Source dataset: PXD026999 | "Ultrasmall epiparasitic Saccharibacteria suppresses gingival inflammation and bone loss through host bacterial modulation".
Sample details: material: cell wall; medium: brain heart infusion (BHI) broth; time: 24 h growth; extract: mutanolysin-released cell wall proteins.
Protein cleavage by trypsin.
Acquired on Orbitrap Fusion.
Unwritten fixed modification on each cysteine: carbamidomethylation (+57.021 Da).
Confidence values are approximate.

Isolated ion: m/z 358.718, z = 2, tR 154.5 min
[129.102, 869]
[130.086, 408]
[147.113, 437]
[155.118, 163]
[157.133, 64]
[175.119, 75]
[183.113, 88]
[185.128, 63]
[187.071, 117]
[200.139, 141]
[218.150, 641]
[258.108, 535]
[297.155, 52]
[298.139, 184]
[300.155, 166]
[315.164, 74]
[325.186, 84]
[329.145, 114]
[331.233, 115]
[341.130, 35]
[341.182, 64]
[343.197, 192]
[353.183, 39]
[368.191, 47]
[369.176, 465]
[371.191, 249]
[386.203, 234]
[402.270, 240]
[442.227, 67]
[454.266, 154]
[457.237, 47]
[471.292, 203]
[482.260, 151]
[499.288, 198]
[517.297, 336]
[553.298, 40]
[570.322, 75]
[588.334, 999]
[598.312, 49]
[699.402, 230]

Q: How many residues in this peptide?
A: Residues: 7.

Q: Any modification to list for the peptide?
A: The answer is no.

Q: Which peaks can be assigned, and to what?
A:
147.11: y1 +K
218.15: y2 +A
331.23: y3 +I
402.27: y4 +A
517.30: y5 +D
588.33: y6 +A
200.14: b2 +KA
315.16: b3 +D
386.20: b4 +A
499.29: b5 +I
570.32: b6 +A
129.10: y1-H2O
130.09: y1-NH3
183.11: b2-NH3
297.16: b3-H2O
298.14: b3-NH3
368.19: b4-H2O
369.18: b4-NH3
482.26: b5-NH3
553.30: b6-NH3
471.29: a5
157.13: AI-CO internal
185.13: AI internal
187.07: AD internal
258.11: ADA internal
300.16: DAI internal
371.19: ADAI internal

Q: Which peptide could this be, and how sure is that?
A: KADAIAK
Posterior probability: 0.99
Lower-ranked matches: nothing close

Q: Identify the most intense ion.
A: m/z 588.334 is identified as y6, representing the last 6 residues (ADAIAK), charge 1+.

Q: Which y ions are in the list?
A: y1, y2, y3, y4, y5 and y6.